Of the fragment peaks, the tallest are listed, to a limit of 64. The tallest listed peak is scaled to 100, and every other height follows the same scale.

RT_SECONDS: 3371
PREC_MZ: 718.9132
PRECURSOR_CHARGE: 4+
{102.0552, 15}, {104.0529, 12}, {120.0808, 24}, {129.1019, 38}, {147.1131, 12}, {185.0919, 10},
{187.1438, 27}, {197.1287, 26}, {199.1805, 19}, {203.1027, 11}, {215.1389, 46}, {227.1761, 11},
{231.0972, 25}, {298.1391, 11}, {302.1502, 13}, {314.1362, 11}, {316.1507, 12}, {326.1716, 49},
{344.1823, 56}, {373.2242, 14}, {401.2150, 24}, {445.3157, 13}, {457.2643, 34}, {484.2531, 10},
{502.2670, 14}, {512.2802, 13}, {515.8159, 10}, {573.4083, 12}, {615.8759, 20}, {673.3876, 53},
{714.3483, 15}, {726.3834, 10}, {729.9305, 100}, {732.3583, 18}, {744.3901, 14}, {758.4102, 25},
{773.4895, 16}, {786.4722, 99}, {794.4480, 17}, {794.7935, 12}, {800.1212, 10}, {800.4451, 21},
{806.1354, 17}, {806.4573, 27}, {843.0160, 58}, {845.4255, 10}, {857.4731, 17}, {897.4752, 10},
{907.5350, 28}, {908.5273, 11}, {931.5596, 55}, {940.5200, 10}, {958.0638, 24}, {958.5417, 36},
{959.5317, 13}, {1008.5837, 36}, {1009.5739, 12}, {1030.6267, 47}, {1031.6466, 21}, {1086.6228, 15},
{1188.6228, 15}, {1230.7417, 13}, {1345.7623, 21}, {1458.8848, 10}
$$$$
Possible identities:
1) ITEIPFGVTTEILIDSIVSAAEKGKIK (50%)
2) ITEIPFGVTTELLIDSIVSAAEKGKIK (50%)
Measured neutral mass: 2871.624 Da
Fragment assignments under the best match: 729.9305 y14(2+) | 786.4722 y15(2+) | 843.0160 y16(2+) | 344.1823 b3 | 931.5596 y9 | 673.3876 y13(2+) | 326.1716 b3-18 | 1030.6267 y10 | 215.1389 b2 | 129.1019 y1-18 | 1008.5837 y19(2+) | 457.2643 b4 | 907.5350 y17(2+) | 187.1438 a2 | 197.1287 b2-18 | 231.0972 int. TE | 758.4102 b7 | 120.0808 immonium F | 958.0638 y18(2+) | 1345.7623 y13 | 615.8759 y12(2+) | 199.1805 int. IL-28 | 806.1354 y23(3+) | 857.4731 b8 | 773.4895 y7 | 1086.6228 y21(2+) | 102.0552 immonium E | 1188.6228 b11 | 502.2670 int. PFGVT | 445.3157 y4 | 1230.7417 y12 | 302.1502 int. PFG | 573.4083 y5 | 316.1507 int. IDS | 147.1131 y1 | 203.1027 int. TT | 298.1391 int. IDS-18 | 227.1761 int. IL | 185.0919 int. TT-18 | 940.5200 b9-18 | 515.8159 y10(2+)

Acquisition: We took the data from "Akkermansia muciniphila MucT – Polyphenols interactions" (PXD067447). Taxonomy: Akkermansia muciniphila ATCC BAA-835. The sample: strain: MucT (ATCC BAA-835); material: cells; medium: basal medium; treatment: vehicle control; time: 12 h. Protein cleavage by trypsin. Tandem mass spectra were obtained on Orbitrap Exploris 480 by means of HCD fragmentation.